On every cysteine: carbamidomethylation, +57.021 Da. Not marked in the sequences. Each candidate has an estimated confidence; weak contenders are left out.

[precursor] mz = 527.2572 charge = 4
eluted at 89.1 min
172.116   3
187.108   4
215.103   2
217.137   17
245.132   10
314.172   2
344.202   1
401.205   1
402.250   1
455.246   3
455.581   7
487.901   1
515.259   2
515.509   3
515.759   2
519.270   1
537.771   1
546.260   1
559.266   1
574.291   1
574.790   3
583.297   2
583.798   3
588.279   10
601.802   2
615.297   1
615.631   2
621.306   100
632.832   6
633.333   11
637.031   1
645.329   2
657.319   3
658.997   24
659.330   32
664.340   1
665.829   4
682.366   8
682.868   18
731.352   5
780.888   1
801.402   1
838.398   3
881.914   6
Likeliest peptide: MIVSDVMQQAHHDQPLEK, probability 99%
Modifications: none | Calculated mass: 2105.0034 Da | Precursor error: -1.8 ppm | Intensity explained: 74% | Bond coverage: 9 of 17 | Protein: A-kinase anchor protein 10, mitochondrial (Akap10, O88845) | Protein positions: 641-658 | Species: Mus musculus | Neutral mass: 2105.000 Da | Order taken from the database: A10-K18
Peaks accounted for:
172.116   3 "unknown"
187.108   4 "int VS"
215.103   2 "int DV"
217.137   17 "a2"
245.132   10 "b2"
314.172   2 "unknown"
344.202   1 "b3"
401.205   1 "int VSDV"
402.250   1 "unknown"
455.246   3 "unknown"
455.581   7 "unknown"
487.901   1 "y12^3"
515.259   2 "unknown"
515.509   3 "unknown"
515.759   2 "unknown"
519.270   1 "unknown"
537.771   1 "y9^2"
546.260   1 "b5"
559.266   1 "y14^3"
574.291   1 "unknown"
574.790   3 "unknown"
583.297   2 "unknown"
583.798   3 "unknown"
588.279   10 "y15^3"
601.802   2 "y10^2"
615.297   1 "unknown"
615.631   2 "unknown"
621.306   100 "y16^3"
632.832   6 "unknown"
633.333   11 "unknown"
637.031   1 "unknown"
645.329   2 "b6"
657.319   3 "y11-NH3^2"
658.997   24 "y17^3"
659.330   32 "y17^3 M+1"
664.340   1 "unknown"
665.829   4 "y11^2"
682.366   8 "unknown"
682.868   18 "unknown"
731.352   5 "y12^2"
780.888   1 "y13^2"
801.402   1 "unknown"
838.398   3 "y14^2"
881.914   6 "y15^2"

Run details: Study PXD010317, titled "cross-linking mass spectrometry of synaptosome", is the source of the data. The material is from Mus musculus. Sample conditions: run type: fraction series; strain: C57BL/6; material: hippocampus; extract: synaptosome fraction; treatment: DSSO cross-linking; fraction: SCX fraction 17. Cleavage enzyme: trypsin. Tandem mass spectra were obtained on LTQ Orbitrap Elite by means of CID fragmentation.